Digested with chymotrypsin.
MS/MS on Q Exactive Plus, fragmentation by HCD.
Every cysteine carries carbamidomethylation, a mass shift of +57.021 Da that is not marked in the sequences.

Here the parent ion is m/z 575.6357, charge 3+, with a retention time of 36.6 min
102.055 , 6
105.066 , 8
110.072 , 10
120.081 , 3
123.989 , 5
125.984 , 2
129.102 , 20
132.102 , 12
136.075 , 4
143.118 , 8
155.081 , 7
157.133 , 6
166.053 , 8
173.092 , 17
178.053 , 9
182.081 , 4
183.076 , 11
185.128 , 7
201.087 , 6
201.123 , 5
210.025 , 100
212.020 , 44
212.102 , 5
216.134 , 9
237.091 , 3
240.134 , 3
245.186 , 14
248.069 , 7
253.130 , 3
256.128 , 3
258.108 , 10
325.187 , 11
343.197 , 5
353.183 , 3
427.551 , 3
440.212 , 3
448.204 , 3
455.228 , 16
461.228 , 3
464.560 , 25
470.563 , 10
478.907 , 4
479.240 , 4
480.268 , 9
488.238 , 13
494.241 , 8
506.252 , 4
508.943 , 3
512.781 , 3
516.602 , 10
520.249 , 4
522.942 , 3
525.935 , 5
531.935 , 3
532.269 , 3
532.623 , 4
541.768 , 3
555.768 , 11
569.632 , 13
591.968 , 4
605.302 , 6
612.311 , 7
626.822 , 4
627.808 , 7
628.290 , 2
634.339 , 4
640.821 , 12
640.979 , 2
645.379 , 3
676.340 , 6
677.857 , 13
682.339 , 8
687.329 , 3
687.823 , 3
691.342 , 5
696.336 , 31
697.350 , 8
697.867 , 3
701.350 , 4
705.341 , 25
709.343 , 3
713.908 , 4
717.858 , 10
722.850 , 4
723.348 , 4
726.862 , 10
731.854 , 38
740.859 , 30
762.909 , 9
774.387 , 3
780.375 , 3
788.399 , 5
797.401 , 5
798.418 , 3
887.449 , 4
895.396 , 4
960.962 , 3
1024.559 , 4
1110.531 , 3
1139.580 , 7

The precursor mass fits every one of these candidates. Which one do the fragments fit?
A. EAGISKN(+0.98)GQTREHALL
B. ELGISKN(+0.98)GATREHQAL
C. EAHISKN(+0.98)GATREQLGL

Answer: A
A count of matched b and y ions gives 15 for A, 4 for B and 6 for C.

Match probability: 99%
Fragment annotation: 102.055 a1; 110.072 immonium H; 132.102 y1; 173.092 a2; 183.076 b2-H2O; 201.087 b2; 245.186 y2; 258.108 b3; 353.183 b4-H2O; 440.212 b5-H2O; 494.241 b10^2; 508.943 y14^3; 512.781 y9^2; 532.623 y15^3; 569.632 prec-H2O^3; 627.808 b12-H2O^2; 634.339 y11^2; 677.857 y12^2; 696.336 b13-H2O^2; 701.350 b7; 705.341 b13^2; 731.854 b14-H2O^2; 740.859 b14^2; 762.909 y14^2; 788.399 b15-H2O^2; 797.401 b15^2; 1024.559 y9; 1139.580 y10